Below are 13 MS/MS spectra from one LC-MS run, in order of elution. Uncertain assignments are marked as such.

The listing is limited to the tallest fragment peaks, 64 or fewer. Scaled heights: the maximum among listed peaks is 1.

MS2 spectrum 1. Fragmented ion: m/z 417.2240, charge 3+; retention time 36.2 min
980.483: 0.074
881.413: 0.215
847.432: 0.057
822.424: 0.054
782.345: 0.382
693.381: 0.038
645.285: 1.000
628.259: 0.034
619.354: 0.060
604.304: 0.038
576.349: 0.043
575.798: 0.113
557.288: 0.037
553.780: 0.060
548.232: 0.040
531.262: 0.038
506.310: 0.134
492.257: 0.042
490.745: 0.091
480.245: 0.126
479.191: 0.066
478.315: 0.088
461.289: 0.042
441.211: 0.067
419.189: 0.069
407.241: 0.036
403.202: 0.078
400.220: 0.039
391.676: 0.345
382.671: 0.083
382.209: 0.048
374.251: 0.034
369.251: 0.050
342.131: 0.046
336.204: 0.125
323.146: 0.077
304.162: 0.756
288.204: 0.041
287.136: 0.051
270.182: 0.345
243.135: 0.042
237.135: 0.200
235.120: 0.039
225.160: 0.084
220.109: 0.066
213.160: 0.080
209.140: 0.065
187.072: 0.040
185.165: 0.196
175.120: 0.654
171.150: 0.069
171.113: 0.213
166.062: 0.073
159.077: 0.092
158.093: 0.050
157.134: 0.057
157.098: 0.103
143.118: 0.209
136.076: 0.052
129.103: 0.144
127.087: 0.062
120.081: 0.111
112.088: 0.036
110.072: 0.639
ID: VGIVVHPEDER
Assignment confidence: very strong
Assigned peaks:
- 110.07: immonium H
- 112.09: immonium R-NH3
- 129.10: a2
- 143.12: int(GI-CO)
- 157.10: b2
- 158.09: y1-NH3
- 171.11: int(GI)
- 175.12: y1
- 185.17: int(IV-CO)
- 209.14: int(VH-CO)
- 213.16: int(IV)
- 235.12: int(HP)
- 237.14: int(VH)
- 270.18: b3
- 287.14: y2-NH3
- 304.16: y2
- 323.15: y5^2
- 336.20: int(VVH)
- 342.13: int(PED)
- 369.25: b4
- 382.67: y6-H2O^2
- 391.68: y6^2
- 419.19: y3
- 441.21: y7^2
- 479.19: int(HPED)
- 490.75: y8^2
- 548.23: y4
- 575.80: y10^2
- 628.26: y5-NH3
- 645.29: y5
- 782.35: y6
- 881.41: y7
- 980.48: y8

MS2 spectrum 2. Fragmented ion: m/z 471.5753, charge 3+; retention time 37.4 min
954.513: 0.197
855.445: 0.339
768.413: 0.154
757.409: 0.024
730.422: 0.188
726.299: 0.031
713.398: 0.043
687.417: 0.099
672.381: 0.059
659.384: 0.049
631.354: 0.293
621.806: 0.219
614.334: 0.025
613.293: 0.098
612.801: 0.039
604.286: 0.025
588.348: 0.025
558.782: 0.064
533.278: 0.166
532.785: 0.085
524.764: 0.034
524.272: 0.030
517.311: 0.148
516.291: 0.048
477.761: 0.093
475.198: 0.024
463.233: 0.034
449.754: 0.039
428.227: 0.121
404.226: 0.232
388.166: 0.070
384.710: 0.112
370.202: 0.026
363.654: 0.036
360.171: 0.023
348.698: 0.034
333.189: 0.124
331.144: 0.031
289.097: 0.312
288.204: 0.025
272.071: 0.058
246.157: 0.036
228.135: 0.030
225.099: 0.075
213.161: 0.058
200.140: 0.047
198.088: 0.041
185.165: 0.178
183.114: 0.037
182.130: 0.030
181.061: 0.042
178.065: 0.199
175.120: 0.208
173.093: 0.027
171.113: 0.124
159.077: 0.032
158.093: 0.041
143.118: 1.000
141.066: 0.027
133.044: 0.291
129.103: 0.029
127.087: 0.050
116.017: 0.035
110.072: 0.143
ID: GIC[+57.0215]QVSHNLASAR
Assignment confidence: very strong
Assigned peaks:
- 110.07: immonium H
- 133.04: immonium C(cam)
- 141.07: int(AS-H2O)
- 143.12: a2
- 158.09: y1-NH3
- 159.08: int(AS)
- 171.11: b2
- 175.12: y1
- 200.14: int(QV-CO)
- 225.10: int(SH)
- 228.14: int(QV)
- 246.16: y2
- 289.10: int(C[+57.0215]Q)
- 331.14: b3
- 333.19: y3
- 384.71: y7^2
- 388.17: int(C[+57.0215]QV)
- 404.23: y4
- 428.23: y8^2
- 475.20: int(C[+57.0215]QVS)
- 477.76: y9^2
- 517.31: y5
- 532.79: y10-H2O^2
- 533.28: y10-NH3^2
- 612.80: y11-H2O^2
- 613.29: y11-NH3^2
- 621.81: y11^2
- 631.35: y6
- 768.41: y7
- 855.45: y8
- 954.51: y9

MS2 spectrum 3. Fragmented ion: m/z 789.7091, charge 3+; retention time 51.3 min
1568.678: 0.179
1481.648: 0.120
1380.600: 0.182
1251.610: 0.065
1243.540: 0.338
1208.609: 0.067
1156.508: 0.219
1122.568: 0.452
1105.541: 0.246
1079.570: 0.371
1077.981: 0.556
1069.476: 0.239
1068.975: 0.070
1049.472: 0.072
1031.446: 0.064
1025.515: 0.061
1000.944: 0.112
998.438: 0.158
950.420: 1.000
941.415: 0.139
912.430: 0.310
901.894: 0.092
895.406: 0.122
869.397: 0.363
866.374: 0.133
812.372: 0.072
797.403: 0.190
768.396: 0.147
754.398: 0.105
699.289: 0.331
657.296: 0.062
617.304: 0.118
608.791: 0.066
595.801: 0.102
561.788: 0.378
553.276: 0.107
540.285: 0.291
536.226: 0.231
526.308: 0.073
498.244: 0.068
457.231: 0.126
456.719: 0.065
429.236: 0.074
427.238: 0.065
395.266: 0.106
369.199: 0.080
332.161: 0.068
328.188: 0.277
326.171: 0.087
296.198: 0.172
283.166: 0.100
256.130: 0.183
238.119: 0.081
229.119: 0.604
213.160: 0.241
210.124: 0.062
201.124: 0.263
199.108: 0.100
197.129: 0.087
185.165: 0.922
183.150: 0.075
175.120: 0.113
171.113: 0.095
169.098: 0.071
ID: VIGPTPAYSTHSSAEGLYSNC[+57.0215]R
Assignment confidence: very strong
Assigned peaks:
- 169.10: int(PA)
- 171.11: int(IG)
- 175.12: y1
- 185.17: a2
- 199.11: int(PT)
- 213.16: b2
- 238.12: int(GPT-H2O)
- 256.13: int(GPT)
- 332.16: int(PAY)
- 536.23: y4
- 657.30: int(PAYSTH)
- 699.29: y5
- 812.37: y6
- 866.37: y15^2
- 869.40: y7
- 901.89: y16^2
- 941.42: y17-H2O^2
- 950.42: y17^2
- 998.44: y8
- 1000.94: y18^2
- 1049.47: y19^2
- 1068.98: y20-H2O^2
- 1069.48: y9
- 1077.98: y20^2
- 1156.51: y10
- 1243.54: y11
- 1380.60: y12
- 1481.65: y13
- 1568.68: y14

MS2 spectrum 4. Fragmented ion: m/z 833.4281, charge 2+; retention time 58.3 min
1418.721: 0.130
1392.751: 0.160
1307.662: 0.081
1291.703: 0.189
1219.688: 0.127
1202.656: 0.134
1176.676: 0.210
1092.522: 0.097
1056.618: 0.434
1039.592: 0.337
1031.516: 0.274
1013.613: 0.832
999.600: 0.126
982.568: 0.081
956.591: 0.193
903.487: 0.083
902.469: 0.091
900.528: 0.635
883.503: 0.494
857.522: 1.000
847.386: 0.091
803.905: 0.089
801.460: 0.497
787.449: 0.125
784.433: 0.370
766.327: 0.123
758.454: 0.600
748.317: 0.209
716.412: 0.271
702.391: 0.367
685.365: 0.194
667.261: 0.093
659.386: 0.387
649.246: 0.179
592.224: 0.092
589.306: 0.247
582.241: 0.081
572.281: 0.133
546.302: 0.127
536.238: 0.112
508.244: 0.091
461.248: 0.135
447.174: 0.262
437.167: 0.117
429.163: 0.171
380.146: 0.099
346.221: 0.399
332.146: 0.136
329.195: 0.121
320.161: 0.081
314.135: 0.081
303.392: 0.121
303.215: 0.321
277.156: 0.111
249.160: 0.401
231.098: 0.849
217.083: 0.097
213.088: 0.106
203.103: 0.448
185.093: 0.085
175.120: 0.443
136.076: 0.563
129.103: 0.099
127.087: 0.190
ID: TETDYGVVVIQDK[+43.0058]R
Assignment confidence: strong
Assigned peaks:
- 136.08: immonium Y
- 175.12: y1
- 203.10: a2
- 213.09: b2-H2O
- 217.08: int(TD)
- 231.10: b2
- 314.14: b3-H2O
- 320.16: int(YGV)
- 329.20: y2-NH3
- 332.15: b3
- 346.22: y2
- 380.15: int(TDY)
- 429.16: b4-H2O
- 437.17: int(TDYG)
- 447.17: b4
- 461.25: y3
- 572.28: y4-NH3
- 589.31: y4
- 592.22: b5-H2O
- 649.25: b6-H2O
- 667.26: b6
- 685.37: y5-NH3
- 702.39: y5
- 748.32: b7-H2O
- 766.33: b7
- 784.43: y6-NH3
- 801.46: y6
- 847.39: b8-H2O
- 883.50: y7-NH3
- 900.53: y7
- 982.57: y8-NH3
- 999.60: y8
- 1039.59: y9-NH3
- 1056.62: y9
- 1202.66: y10-NH3
- 1219.69: y10
- 1418.72: y12-NH3

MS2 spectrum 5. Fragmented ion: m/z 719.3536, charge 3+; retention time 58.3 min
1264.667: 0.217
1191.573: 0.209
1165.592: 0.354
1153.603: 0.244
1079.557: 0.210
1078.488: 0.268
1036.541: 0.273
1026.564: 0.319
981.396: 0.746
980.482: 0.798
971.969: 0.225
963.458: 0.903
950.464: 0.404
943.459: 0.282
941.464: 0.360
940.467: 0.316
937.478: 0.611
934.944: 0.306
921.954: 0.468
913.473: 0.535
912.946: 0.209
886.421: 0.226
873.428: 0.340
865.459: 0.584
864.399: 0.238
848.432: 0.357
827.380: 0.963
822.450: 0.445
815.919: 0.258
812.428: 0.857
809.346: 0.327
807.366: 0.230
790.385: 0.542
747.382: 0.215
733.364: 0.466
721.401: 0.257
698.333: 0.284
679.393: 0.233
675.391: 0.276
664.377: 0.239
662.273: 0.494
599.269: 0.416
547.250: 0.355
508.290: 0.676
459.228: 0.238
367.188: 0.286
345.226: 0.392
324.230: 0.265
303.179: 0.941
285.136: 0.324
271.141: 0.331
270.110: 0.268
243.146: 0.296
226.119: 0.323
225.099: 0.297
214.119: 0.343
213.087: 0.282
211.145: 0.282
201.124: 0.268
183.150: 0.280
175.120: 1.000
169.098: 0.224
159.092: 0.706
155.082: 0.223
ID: unidentified

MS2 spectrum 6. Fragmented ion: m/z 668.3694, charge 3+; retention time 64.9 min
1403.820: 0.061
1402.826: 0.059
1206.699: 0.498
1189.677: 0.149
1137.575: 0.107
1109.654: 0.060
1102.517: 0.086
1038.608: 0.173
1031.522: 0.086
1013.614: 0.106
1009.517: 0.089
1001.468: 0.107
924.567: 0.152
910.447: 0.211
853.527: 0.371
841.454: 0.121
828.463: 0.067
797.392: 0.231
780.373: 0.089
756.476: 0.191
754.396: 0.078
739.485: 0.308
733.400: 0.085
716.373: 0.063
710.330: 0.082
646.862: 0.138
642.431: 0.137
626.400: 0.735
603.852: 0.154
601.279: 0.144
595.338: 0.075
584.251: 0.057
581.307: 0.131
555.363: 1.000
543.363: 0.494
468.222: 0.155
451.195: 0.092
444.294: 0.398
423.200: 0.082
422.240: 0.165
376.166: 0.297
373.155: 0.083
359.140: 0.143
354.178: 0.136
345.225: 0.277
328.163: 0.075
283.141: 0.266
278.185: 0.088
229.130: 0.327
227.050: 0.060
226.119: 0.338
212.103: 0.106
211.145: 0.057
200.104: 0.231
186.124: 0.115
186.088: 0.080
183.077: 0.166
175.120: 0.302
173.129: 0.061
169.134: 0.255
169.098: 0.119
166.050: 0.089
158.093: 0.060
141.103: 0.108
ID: GK[+43.0058]M[+15.9949]PQPVPANANLAPLVAR
Assignment confidence: weak
Next best: [+43.0058]-GKM[+15.9949]PQPVPANANLAPLVAR, weak
These differ only in where the modification sits.
Assigned peaks (first sequence):
- 141.10: int(PA-CO)
- 158.09: y1-NH3
- 169.10: int(PA)
- 175.12: y1
- 186.09: int(AN)
- 211.15: int(PL)
- 212.10: b2-NH3
- 226.12: int(PQ)
- 229.13: b2
- 278.19: y5^2
- 283.14: int(PAN)
- 345.23: y3
- 354.18: int(PANA)
- 359.14: b3-NH3
- 373.16: int(M[+15.9949]PQ)
- 376.17: b3
- 422.24: int(PQPV)
- 468.22: int(PANAN)
- 555.36: y5
- 581.31: int(PANANL)
- 584.25: b5-NH3
- 595.34: y12-NH3^2
- 601.28: b5
- 603.85: y12^2
- 626.40: y6
- 733.40: b7-CH4SO
- 739.49: y7
- 780.37: b7-NH3
- 853.53: y8
- 924.57: y9
- 1038.61: y10
- 1109.65: y11
- 1189.68: y12-NH3
- 1206.70: y12
- 1402.83: y14
- 1403.82: y14+i

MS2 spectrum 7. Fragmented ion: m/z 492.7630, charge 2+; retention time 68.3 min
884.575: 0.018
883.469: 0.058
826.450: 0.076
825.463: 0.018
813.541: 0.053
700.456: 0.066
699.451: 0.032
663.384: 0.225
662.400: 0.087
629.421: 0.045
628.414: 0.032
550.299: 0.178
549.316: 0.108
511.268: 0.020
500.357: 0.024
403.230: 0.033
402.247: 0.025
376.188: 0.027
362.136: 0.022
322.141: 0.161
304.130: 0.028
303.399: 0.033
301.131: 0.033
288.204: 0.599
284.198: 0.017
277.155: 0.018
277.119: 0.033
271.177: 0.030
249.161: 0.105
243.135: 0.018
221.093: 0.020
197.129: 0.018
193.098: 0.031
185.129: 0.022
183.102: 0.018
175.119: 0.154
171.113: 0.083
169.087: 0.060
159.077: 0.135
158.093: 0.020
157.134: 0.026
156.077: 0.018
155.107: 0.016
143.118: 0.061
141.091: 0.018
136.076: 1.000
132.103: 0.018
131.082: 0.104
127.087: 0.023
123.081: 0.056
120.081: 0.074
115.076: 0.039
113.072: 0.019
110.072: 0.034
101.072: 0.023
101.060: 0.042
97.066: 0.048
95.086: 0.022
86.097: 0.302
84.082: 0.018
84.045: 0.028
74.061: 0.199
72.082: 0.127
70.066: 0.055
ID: TGYLFN[+0.9840]IR
Assignment confidence: very strong
Assigned peaks:
- 74.06: a1
- 86.10: immonium L/I
- 120.08: immonium F
- 131.08: a2
- 136.08: immonium Y
- 158.09: y1-NH3
- 159.08: b2
- 175.12: y1
- 193.10: int(GY-CO)
- 221.09: int(GY)
- 249.16: int(YL-CO)
- 271.18: y2-NH3
- 277.16: int(YL)
- 288.20: y2
- 304.13: b3-H2O
- 322.14: b3
- 376.19: int(LFN[+0.9840])
- 403.23: y3
- 550.30: y4
- 663.38: y5
- 826.45: y6
- 883.47: y7

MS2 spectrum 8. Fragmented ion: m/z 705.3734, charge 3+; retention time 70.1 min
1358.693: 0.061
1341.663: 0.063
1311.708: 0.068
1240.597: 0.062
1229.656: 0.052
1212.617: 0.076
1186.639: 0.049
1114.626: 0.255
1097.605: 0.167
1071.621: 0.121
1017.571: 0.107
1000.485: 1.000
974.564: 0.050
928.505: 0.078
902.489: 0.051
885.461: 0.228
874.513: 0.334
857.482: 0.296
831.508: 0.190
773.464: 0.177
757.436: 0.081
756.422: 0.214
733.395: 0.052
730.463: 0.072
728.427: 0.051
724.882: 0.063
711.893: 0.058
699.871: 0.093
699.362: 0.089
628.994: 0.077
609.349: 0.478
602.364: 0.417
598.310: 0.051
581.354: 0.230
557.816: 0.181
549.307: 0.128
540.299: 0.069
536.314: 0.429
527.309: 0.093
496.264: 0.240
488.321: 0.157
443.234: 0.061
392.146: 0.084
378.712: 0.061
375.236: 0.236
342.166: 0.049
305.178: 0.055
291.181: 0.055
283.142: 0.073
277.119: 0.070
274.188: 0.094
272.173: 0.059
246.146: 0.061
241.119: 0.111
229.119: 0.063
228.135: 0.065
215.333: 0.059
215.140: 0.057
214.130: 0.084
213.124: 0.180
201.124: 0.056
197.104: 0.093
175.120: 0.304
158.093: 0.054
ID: GRPANIFEDPE[+57.0215]TKNLTVR
Assignment confidence: strong
Assigned peaks:
- 158.09: y1-NH3
- 175.12: y1
- 197.10: b2-NH3
- 201.12: int(TV)
- 214.13: b2
- 215.14: int(LT)
- 228.14: int(NI)
- 274.19: y2
- 277.12: int(FE)
- 283.14: int(PAN)
- 305.18: b6^2
- 375.24: y3
- 378.71: b7^2
- 392.15: int(FED)
- 443.23: b8^2
- 488.32: y4
- 496.26: b5
- 549.31: y9-NH3^2
- 557.82: y9^2
- 581.35: a6
- 602.36: y5
- 609.35: b6
- 728.43: a7
- 730.46: y6
- 756.42: b7
- 831.51: y7
- 885.46: b8
- 1000.49: b9
- 1017.57: y8
- 1097.61: y9-NH3
- 1114.63: y9
- 1212.62: y10-NH3
- 1229.66: y10
- 1341.66: y11-NH3
- 1358.69: y11

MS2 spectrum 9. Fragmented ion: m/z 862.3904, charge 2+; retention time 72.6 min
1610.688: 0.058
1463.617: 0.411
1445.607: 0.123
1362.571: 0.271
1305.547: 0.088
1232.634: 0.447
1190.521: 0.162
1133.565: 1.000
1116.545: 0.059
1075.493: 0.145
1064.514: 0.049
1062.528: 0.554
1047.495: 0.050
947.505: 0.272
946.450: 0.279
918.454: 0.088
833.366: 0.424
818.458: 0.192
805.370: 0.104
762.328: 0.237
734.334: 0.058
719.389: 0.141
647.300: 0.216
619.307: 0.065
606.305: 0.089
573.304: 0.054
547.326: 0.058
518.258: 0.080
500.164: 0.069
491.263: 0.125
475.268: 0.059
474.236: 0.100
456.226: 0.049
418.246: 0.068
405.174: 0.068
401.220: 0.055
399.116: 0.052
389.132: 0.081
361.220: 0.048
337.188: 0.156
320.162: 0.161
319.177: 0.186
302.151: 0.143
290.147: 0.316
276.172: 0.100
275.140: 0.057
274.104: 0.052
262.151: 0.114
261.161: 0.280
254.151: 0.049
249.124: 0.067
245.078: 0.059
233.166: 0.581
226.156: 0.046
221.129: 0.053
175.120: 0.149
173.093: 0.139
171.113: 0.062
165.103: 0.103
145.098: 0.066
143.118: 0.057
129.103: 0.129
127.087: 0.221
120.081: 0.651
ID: IFTGDDELADELDS[+27.9949]R
Assignment confidence: strong
Assigned peaks:
- 120.08: immonium F
- 175.12: y1
- 221.13: int(FT-CO)
- 233.17: a2
- 245.08: int(DE)
- 249.12: int(FT)
- 261.16: b2
- 274.10: int(TGD)
- 290.15: y2
- 389.13: int(TGDD)
- 401.22: b4-H2O
- 405.17: y3
- 518.26: y4
- 647.30: y5
- 762.33: y6
- 833.37: y7
- 946.45: y8
- 1075.49: y9
- 1190.52: y10
- 1305.55: y11
- 1362.57: y12
- 1445.61: y13-H2O
- 1463.62: y13
- 1610.69: y14

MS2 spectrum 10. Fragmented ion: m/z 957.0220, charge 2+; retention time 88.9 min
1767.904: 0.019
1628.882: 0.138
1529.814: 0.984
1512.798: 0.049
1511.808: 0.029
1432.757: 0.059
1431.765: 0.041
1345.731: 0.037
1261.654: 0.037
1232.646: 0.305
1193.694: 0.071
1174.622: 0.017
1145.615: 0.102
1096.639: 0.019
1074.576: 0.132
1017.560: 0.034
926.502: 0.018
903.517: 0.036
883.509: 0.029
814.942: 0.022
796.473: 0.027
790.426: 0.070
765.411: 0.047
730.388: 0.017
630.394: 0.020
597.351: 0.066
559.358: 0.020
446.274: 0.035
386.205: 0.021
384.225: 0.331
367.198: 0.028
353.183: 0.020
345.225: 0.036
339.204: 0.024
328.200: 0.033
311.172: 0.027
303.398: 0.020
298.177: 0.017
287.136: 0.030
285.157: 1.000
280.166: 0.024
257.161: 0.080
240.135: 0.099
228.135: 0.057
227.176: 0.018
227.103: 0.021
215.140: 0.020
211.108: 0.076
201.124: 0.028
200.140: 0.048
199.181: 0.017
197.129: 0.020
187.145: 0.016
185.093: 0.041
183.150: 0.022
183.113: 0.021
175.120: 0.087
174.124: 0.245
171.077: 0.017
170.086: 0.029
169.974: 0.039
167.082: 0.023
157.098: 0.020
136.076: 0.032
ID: [+57.0215]-VQVPSISAGNIC[+57.0215]ALTGLR
Assignment confidence: strong
Assigned peaks:
- 157.10: b1
- 167.08: int(PS-H2O)
- 175.12: y1
- 183.11: int(SI-H2O)
- 185.09: int(PS)
- 187.15: int(LT-CO)
- 197.13: int(VP)
- 200.14: int(QV-CO)
- 201.12: int(SI)
- 215.14: int(LT)
- 228.14: int(QV)
- 257.16: a2
- 280.17: int(PSI-H2O)
- 285.16: b2
- 298.18: int(PSI)
- 328.20: y3-NH3
- 345.23: y3
- 367.20: b3-NH3
- 384.23: b3
- 446.27: y4
- 559.36: y5
- 630.39: y6
- 765.41: y15^2
- 790.43: y7
- 814.94: y16^2
- 903.52: y8
- 1017.56: y9
- 1074.58: y10
- 1145.62: y11
- 1232.65: y12
- 1345.73: y13
- 1432.76: y14
- 1511.81: y15-H2O
- 1512.80: y15-NH3
- 1529.81: y15
- 1628.88: y16

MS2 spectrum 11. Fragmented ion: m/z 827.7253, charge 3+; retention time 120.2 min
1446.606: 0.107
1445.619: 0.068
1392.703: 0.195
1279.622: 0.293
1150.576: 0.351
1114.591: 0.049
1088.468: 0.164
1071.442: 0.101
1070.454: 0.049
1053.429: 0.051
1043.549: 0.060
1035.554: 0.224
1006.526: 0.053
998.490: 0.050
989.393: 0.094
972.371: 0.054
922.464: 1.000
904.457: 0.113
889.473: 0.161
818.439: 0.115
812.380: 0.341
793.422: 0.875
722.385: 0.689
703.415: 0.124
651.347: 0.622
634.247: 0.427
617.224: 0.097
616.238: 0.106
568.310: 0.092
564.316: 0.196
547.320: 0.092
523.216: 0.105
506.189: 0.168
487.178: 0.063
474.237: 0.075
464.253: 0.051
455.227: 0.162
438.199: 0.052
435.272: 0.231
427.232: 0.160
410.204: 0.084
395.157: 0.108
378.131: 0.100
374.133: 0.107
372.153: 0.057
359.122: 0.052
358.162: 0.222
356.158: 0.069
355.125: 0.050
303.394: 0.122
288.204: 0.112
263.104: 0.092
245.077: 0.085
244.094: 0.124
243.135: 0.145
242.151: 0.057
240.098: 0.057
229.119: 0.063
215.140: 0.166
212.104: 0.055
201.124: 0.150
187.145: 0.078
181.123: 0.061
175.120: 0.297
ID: FDDQQPSNGVIEDIEAASEFLR via the M+1 peak
Assignment confidence: very strong
Assigned peaks:
- 175.12: y1
- 201.12: int(DI-CO)
- 215.14: int(IE-CO)
- 229.12: int(DI)
- 243.14: int(IE)
- 244.09: int(DQ)
- 245.08: int(ED)
- 263.10: b2
- 288.20: y2
- 356.16: int(PSNG)
- 358.16: int(IED)
- 359.12: int(DDQ)
- 372.15: int(DQQ)
- 378.13: b3
- 435.27: y3
- 455.23: int(PSNGV)
- 487.18: int(DDQQ)
- 506.19: b4
- 564.32: y4
- 568.31: int(PSNGVI)
- 616.24: b5-H2O
- 617.22: b5-NH3
- 634.25: b5
- 651.35: y5
- 722.39: y6
- 793.42: y7
- 904.46: y8-H2O
- 922.46: y8
- 972.37: b9-NH3
- 989.39: b9
- 1035.55: y9
- 1070.45: b10-H2O
- 1071.44: b10-NH3
- 1088.47: b10
- 1150.58: y10
- 1279.62: y11
- 1392.70: y12
- 1445.62: b13

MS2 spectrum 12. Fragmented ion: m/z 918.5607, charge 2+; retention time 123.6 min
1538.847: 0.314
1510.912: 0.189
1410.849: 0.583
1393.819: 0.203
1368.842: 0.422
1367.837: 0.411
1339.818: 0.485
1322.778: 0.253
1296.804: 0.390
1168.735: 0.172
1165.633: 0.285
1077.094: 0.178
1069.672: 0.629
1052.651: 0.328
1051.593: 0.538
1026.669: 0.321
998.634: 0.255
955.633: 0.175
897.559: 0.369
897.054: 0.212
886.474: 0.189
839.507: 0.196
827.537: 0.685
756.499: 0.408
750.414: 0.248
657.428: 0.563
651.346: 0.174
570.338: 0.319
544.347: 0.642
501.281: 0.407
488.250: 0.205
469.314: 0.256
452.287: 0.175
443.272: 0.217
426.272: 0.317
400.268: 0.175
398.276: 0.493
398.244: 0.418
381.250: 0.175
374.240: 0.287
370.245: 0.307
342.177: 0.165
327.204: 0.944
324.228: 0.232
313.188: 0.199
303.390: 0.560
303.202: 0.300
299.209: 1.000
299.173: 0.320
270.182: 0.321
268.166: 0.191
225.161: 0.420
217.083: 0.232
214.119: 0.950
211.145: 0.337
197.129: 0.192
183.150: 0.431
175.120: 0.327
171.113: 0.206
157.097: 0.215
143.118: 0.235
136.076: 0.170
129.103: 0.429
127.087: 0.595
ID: GVGLVAGNVAK[+43.0058]AVLGLAGVK
Assignment confidence: strong
Assigned peaks:
- 129.10: a2
- 143.12: int(GL-CO)
- 157.10: b2
- 171.11: int(GL)
- 214.12: b3
- 270.18: int(VGL)
- 299.17: int(GLAG)
- 299.21: a4
- 303.20: y3
- 327.20: b4
- 342.18: int(VAGN)
- 374.24: y4
- 398.28: a5
- 426.27: b5
- 544.35: y6
- 651.35: b8-NH3
- 657.43: y7
- 750.41: b9-NH3
- 756.50: y8
- 827.54: y9
- 998.63: y10
- 1052.65: y11-NH3
- 1069.67: y11
- 1168.74: y12
- 1322.78: y14-NH3
- 1339.82: y14
- 1393.82: y15-NH3
- 1410.85: y15

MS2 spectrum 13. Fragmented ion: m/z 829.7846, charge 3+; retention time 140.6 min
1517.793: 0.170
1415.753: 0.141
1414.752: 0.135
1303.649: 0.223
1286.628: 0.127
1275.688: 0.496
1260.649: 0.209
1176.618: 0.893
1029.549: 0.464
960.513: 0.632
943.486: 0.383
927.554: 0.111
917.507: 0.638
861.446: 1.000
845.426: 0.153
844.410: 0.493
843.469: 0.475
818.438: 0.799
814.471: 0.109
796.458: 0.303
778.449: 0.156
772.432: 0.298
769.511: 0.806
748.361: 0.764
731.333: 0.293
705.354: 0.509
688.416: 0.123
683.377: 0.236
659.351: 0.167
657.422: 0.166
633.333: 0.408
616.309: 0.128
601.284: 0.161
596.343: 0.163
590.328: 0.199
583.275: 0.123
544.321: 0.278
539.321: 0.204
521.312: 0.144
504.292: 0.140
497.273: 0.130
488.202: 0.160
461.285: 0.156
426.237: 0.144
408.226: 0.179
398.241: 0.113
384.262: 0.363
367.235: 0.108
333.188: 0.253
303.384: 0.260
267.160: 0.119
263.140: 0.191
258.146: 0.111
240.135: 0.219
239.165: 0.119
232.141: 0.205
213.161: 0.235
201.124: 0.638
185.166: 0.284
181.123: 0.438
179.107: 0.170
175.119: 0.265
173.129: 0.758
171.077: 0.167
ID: SIVGSLGSIIGTVDDIVIDEK[+43.0058]TGR
Assignment confidence: strong
Assigned peaks:
- 173.13: a2
- 175.12: y1
- 185.17: int(IV-CO)
- 201.12: b2
- 213.16: int(IV)
- 232.14: y2
- 240.14: int(GSL-H2O)
- 258.15: int(GSL)
- 333.19: y3
- 426.24: b5-H2O
- 504.29: y4
- 539.32: b6-H2O
- 596.34: b7-H2O
- 616.31: y5-NH3
- 633.33: y5
- 683.38: b8-H2O
- 731.33: y6-NH3
- 748.36: y6
- 796.46: b9-H2O
- 814.47: b9
- 861.45: y7
- 927.55: b10
- 943.49: y8-NH3
- 960.51: y8
- 1286.63: y11-NH3
- 1303.65: y11
- 1414.75: b15
- 1415.75: b15+i

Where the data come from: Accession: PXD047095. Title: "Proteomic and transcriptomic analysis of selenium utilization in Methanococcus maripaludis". Sample origin: Methanococcus maripaludis. The study asks which genes and proteins of the methanogenic archaeon Methanococcus maripaludis respond to selenium supply. Five replicate cultures grown with selenite (culture 0) were serially passaged eight times in selenium-free medium (cultures 1 to 8), and the proteome and transcriptome of selenium-adequate and selenium-depleted cells were compared. Selenium sources and putative transporter mutants were further tested with a reporter strain. Cell pellets lysed in urea/thiourea, reduced with DTT, alkylated with iodoacetamide, trypsin digested, ZipTip C18 desalted; nanoLC on Acclaim PepMap C18 with label-free DDA on a Q Exactive HF via NanoMate. Experimental condition: strain: JJ (DSM 2067); genome: CP026606; material: cells; medium: McSe medium. Protease: trypsin. The method of fragmentation was HCD.